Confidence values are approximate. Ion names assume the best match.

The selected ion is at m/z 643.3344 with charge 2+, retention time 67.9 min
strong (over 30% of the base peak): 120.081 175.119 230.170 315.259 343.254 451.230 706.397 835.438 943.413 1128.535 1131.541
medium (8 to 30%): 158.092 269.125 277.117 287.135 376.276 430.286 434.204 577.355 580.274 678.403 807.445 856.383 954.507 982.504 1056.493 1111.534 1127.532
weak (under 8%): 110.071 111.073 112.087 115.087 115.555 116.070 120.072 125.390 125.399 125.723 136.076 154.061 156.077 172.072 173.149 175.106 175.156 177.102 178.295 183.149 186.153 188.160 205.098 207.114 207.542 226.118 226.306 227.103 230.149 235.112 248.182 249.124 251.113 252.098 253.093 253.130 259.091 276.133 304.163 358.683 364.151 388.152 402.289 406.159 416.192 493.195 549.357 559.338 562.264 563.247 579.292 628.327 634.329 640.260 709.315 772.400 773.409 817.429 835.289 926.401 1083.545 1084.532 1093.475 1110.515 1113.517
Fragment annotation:
- imm. R-17, 112.087
- imm. F, 120.081
- y1-17, 158.092
- y1, 175.119
- intact tag, 230.170
- FE-28 internal, 249.124
- EE internal, 259.091
- FE internal, 277.117
- y2-17, 287.135
- y2, 304.163
- a1, 315.259
- b1, 343.254
- SFE internal, 364.151
- FEE-18 internal, 388.152
- a2, 402.289
- FEE internal, 406.159
- b2, 430.286
- y3-17, 434.204
- y3, 451.230
- SFEE internal, 493.195
- a3, 549.357
- b3-18, 559.338
- y4-18, 562.264
- y4-17, 563.247
- b3, 577.355
- y4, 580.274
- prec-18^2, 634.329
- a4, 678.403
- b4, 706.397
- y5, 709.315
- a5, 807.445
- b5-18, 817.429
- b5, 835.438
- y6, 856.383
- y7, 943.413
- a6, 954.507
- b6, 982.504
Suggested sequence: (tmt)-ISFEEFER
Confidence: 0.99
Could also be: none
Theoretical neutral mass: 1284.6553 Da
Precursor error: -0.8 ppm
Intensity explained: 67%

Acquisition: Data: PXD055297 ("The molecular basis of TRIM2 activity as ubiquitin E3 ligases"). Species in the dataset: Homo sapiens and Mus musculus. Recorded for this sample: method: TMT isobaric labelling, high pH reversed-phase fractionation, nanoLC-MS/MS DDA; fraction: fraction 10. The peptides result from digestion with trypsin. MS/MS fragmentation: HCD.